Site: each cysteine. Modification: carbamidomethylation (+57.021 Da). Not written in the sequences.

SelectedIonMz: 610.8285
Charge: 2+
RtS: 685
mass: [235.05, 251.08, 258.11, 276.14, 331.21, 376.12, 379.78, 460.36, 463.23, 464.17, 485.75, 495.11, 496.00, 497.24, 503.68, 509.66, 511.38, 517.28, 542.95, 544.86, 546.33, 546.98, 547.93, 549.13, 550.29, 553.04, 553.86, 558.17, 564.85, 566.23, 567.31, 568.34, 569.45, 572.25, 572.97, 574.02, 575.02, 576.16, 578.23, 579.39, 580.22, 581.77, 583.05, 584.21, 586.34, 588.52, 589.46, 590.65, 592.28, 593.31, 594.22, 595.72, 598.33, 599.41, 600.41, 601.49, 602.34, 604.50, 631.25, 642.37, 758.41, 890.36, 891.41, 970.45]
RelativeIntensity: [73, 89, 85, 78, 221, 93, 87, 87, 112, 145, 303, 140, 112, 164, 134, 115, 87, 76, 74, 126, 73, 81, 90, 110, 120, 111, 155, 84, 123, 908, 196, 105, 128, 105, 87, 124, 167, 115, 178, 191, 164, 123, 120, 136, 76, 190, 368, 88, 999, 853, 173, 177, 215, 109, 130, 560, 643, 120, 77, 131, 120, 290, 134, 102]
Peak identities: 251.08: b_2 | 331.21: y_3 | 463.23: b_4 | 485.75: y_9^2 | 601.49: prec-H2O^2 | 758.41: y_7 | 890.36: b_8 | 891.41: b_8 M+1 | 970.45: y_9
Rank 1: IHPDGRVDGVR [probable, 90%]
Modifications: none
Formula: C51H85N19O16
Error: +0.2 ppm
Intensity explained: 16%
Bond coverage: 3 of 10
Protein's organism: Mus musculus
Precursor neutral mass: 1219.642 Da

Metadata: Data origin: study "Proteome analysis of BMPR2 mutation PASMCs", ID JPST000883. The sample was taken from Mus musculus. Sample details: material: pulmonary artery smooth muscle cells; genotype: BMPR2 mutant, PERK conditional knockout; treatment: hypoxia. Protein digestion was performed with trypsin. For these measurements the instrument was Orbitrap Fusion ETD. Fragment m/z values are accurate only to about 0.5.